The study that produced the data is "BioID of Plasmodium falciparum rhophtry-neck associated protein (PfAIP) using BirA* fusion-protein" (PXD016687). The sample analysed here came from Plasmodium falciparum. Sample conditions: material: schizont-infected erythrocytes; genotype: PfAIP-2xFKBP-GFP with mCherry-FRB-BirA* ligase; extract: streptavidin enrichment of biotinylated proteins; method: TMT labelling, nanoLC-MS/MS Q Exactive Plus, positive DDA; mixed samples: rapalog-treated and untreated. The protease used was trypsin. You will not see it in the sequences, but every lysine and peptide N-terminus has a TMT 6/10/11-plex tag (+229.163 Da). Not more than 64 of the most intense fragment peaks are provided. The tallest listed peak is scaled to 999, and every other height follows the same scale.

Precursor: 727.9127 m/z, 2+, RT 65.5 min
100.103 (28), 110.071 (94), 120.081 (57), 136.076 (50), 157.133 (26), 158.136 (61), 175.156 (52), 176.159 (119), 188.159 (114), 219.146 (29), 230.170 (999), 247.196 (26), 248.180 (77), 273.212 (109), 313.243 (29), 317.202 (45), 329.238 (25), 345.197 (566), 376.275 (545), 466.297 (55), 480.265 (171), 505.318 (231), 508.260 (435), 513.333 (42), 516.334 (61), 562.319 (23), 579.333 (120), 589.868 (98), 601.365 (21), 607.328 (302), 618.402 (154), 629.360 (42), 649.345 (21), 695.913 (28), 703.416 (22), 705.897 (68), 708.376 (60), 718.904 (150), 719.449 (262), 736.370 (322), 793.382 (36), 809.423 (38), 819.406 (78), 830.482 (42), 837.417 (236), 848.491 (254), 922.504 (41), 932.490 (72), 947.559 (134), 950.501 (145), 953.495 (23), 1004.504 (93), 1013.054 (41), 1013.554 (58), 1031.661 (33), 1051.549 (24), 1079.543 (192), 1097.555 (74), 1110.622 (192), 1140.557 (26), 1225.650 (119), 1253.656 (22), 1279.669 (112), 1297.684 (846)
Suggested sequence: DYVETLEK
Confidence in the match: 0.99
PTMs: only the fixed ones; Chemical formula: C60[13C]8H109N11[15N]2O21; Mass error: +2.6 ppm; Share of listed intensity explained: 68%; Cleavages seen: 7 of 7; Protein's organism: Plasmodium falciparum; Neutral mass: 1453.811 Da
Peaks accounted for: 136.08 immonium Y | 230.17 tag ion | 317.20 a1+ | 345.20 b1+ | 376.28 y1+ | 480.27 a2+ | 505.32 y2+ | 508.26 b2+ | 579.33 a3+ | 607.33 b3+ | 618.40 y3+ | 708.38 a4+ | 718.90 precursor-H2O++ | 719.45 y4+ | 736.37 b4+ | 809.42 a5+ | 819.41 b5-H2O+ | 830.48 y5-H2O+ | 837.42 b5+ | 848.49 y5+ | 922.50 a6+ | 932.49 b6-H2O+ | 947.56 y6+ | 950.50 b6+ | 1051.55 a7+ | 1079.54 b7+ | 1110.62 y7+